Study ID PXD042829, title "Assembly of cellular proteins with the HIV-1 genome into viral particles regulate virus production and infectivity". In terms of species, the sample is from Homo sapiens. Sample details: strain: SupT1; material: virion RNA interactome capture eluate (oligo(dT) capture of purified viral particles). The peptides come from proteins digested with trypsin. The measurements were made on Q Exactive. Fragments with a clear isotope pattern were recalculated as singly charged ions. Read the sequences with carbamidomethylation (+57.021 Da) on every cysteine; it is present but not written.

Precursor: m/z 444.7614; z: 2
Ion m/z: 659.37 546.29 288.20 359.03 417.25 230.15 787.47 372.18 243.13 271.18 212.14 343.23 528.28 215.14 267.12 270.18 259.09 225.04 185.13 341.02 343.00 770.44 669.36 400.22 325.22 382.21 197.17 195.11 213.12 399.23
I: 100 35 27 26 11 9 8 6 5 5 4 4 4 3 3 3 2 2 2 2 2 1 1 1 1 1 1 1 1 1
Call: KTIEELR - tentative, 50%; else TKIEELR - tentative, 45%
Measured neutral mass: 887.508 Da
Ion assignments (first sequence): 212.14: b(2)-H2O | 213.12: b(2)-NH3 | 215.14: int. TI | 230.15: b(2) | 243.13: int. IE | 259.09: int. EE | 271.18: y(2)-NH3 | 288.20: y(2) | 325.22: b(3)-H2O | 343.23: b(3) | 372.18: int. IEE | 399.23: y(3)-H2O | 400.22: y(3)-NH3 | 417.25: y(3) | 528.28: y(4)-H2O | 546.29: y(4) | 659.37: y(5)